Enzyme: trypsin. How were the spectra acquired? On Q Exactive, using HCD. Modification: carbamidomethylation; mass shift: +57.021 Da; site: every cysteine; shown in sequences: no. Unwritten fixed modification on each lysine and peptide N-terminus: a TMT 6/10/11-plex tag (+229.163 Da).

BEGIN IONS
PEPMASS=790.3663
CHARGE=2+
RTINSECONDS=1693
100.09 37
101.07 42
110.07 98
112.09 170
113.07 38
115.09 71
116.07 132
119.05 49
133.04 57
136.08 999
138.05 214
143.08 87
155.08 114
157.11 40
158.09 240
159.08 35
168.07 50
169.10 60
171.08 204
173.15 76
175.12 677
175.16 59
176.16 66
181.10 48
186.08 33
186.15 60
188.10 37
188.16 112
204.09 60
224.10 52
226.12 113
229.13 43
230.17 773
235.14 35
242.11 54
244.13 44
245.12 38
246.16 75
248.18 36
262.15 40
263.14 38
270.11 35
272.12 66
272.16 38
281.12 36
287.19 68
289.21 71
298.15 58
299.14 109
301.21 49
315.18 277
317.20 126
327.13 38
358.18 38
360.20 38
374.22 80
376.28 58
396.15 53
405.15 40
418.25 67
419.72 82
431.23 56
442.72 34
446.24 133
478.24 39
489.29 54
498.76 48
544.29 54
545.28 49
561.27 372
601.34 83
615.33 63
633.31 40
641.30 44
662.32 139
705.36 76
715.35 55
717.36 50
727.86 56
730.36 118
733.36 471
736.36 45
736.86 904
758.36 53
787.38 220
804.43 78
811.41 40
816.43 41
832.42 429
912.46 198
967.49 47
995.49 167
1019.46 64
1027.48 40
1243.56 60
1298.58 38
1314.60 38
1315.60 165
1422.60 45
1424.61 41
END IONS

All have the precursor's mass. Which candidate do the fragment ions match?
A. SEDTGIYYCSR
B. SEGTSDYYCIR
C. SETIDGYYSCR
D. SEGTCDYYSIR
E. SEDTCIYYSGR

(A)

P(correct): 0.99
Fragment matches:
112.09 → imm(R-17)
133.04 → imm(C(cam))
136.08 → imm(Y)
157.11 → y1-18
158.09 → y1-17
175.12 → y1
230.17 → cleaved tag
245.12 → y2-17
262.15 → y2
272.16 → internal TGI
289.21 → a1
317.20 → b1
405.15 → y3-17
418.25 → a2
446.24 → b2
561.27 → b3
662.32 → b4
804.43 → a6
832.42 → b6
967.49 → a7
995.49 → b7
1019.46 → y8